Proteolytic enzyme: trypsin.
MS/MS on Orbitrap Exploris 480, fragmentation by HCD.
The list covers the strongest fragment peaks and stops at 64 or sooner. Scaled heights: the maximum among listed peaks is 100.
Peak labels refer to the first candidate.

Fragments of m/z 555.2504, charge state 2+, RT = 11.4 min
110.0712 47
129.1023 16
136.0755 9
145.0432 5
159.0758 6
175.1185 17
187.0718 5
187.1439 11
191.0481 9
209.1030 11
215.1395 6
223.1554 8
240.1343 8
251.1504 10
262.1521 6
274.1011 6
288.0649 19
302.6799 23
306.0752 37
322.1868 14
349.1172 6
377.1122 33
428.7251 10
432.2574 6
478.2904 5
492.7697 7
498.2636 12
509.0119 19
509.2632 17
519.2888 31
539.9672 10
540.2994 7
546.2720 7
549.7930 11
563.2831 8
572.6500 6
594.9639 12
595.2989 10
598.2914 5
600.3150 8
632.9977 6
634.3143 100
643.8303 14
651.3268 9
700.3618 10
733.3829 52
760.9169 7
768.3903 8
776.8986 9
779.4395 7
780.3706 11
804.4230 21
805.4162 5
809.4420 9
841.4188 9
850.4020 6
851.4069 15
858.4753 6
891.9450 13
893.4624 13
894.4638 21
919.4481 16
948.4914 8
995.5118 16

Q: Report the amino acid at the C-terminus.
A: R (arginine).

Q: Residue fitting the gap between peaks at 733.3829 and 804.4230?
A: The spacing comes out at 71.0401. That corresponds to alanine (A), residue mass 71.0371.

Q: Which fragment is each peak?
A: 175.1185 -> y1 | 191.0481 -> b2 | 262.1521 -> y2 | 274.1011 -> internal SDA | 288.0649 -> b3-H2O | 306.0752 -> b3 | 349.1172 -> a4 | 377.1122 -> b4 | 432.2574 -> y4 | 519.2888 -> y5 | 634.3143 -> y6 | 733.3829 -> y7 | 804.4230 -> y8 | 919.4481 -> y9

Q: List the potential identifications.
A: CSDAVDSAVSR
P(correct): 99%
Other candidates: n/a

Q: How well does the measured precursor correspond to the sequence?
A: The calculated m/z equals 555.2482; accordingly, the error equals +3.9 ppm.

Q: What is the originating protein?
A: Serine/threonine protein kinase (Amuc_0196, B2UM91), residues 224 to 234.